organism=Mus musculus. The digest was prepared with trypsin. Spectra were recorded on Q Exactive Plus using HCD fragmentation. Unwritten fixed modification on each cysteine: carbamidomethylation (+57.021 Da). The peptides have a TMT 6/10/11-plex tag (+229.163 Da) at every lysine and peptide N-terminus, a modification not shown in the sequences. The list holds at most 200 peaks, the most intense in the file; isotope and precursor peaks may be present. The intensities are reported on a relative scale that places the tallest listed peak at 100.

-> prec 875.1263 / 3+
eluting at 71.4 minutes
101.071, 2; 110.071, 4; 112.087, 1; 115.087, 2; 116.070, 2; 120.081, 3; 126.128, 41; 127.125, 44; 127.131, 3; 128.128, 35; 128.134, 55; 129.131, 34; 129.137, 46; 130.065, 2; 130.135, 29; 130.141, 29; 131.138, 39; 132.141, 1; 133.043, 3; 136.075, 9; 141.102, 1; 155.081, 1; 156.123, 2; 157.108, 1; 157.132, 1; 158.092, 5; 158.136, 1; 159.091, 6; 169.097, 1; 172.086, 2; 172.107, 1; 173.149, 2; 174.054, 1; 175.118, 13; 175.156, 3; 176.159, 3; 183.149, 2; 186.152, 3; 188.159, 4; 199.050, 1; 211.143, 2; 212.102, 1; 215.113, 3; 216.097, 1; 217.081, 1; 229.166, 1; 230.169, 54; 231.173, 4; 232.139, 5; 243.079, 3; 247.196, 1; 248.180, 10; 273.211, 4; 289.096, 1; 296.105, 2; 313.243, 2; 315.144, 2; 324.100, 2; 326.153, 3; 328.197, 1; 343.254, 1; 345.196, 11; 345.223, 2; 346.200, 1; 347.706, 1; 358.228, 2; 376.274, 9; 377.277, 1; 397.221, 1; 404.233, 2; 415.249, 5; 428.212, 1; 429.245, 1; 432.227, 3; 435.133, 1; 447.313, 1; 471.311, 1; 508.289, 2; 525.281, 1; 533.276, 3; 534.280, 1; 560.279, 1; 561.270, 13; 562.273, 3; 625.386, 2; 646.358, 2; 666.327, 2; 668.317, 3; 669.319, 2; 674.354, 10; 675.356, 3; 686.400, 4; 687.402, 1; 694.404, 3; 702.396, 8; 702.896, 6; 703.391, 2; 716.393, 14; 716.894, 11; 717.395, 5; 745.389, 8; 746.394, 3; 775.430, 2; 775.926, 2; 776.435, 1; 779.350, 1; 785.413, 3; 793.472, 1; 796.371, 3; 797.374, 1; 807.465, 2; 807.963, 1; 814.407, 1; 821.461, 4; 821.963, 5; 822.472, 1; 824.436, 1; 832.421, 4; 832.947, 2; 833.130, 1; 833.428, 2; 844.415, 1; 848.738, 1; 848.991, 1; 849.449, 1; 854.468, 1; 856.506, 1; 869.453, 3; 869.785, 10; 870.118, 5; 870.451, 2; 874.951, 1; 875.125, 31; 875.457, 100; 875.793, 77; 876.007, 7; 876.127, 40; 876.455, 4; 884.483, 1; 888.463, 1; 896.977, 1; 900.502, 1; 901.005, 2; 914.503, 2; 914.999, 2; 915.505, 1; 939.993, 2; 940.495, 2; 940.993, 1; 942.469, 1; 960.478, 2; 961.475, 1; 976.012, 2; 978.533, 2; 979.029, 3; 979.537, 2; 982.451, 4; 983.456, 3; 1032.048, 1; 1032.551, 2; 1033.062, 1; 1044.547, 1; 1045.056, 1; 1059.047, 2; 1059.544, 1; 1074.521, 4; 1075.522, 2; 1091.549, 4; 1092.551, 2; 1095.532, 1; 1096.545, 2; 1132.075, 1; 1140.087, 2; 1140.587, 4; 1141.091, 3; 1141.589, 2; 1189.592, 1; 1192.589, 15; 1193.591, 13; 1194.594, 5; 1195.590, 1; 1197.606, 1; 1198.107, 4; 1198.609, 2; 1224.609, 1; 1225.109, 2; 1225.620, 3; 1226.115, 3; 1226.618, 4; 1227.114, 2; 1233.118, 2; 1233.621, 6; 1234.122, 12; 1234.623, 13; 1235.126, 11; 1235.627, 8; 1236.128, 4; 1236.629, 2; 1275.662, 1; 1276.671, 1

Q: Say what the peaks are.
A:
ion	m/z
y1 +R	175.118
y2 +G	232.139
y3 +L	345.223
y4 +Y	508.289
y5 +C	668.317
y6 +Q	796.371
y7 +W	982.451
y8 +L	1095.532
y9 +P	1192.589
y10^2 +K	775.430
y13^2 +SQN	939.993
y15^2 +LA	1032.048
b1 +D	345.196
b2 +S	432.227
b3 +E	561.270
b4 +L	674.354
b5 +A	745.389
b6 +S	832.421
b7 +Q	960.478
b8 +N	1074.521
b9^2 +K	716.393
b11^2 +PL	821.461
b12^2 +W	914.503
b13^2 +Q	978.533
y1-H2O	157.108
y1-NH3	158.092
y2-NH3	215.113
y3-NH3	328.197
y6-NH3	779.350
b6-H2O	814.407
b7-H2O	942.469
a2	404.233
a3	533.276
a4	646.358
a5	717.395
p-NH3^3	869.453
p^3	875.125
internal PL-CO	183.149
internal PL	211.143
internal SQ	216.097
internal SE	217.081
internal QC	289.096
internal CY-CO	296.105
internal WQ	315.144
internal CY	324.100
internal PLW	397.221
internal PLWQ	525.281
imm(Q)	101.071
imm(R-NH3)	112.087
imm(C(cam))	133.043
imm(Y)	136.075
imm(W)	159.091
whole tag	230.169
reporter	126.128
reporter	127.125
reporter	127.131
reporter	128.128
reporter	128.134
reporter	129.131
reporter	129.137
reporter	130.135
reporter	130.141
reporter	131.138
reporter 13C	132.141
whole tag 13C	231.173
b1 13C	346.200
a3 13C	534.280
b3 13C	562.273
y5 13C	669.319
b4 13C	675.356
b9^2 13C	716.894
b5 13C	746.394
y10^2 13C	775.926
y10^2 13C2	776.435
y6 13C	797.374
b11^2 13C	821.963
b11^2 13C2	822.472
b6 13C	833.428
p-NH3^3 13C	869.785
p-NH3^3 13C2	870.118
p-NH3^3 13C3	870.451
b12^2 13C	914.999
b12^2 13C2	915.505
y13^2 13C	940.495
y13^2 13C2	940.993
b7 13C	961.475
b13^2 13C	979.029
b13^2 13C2	979.537
y7 13C	983.456
y15^2 13C	1032.551
y15^2 13C2	1033.062
b8 13C	1075.522
y9 13C	1193.591
y9 13C2	1194.594
y9 13C3	1195.590

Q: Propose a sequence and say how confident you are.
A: DSELASQNKPLWQCYLGR [almost certain, 99%]

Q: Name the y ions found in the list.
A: y1, y2, y3, y4, y5, y6, y7, y8, y9, y10, y13 and y15.

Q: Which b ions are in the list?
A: b1, b2, b3, b4, b5, b6, b7, b8, b9, b11, b12 and b13.

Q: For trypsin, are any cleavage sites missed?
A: No missed cleavages.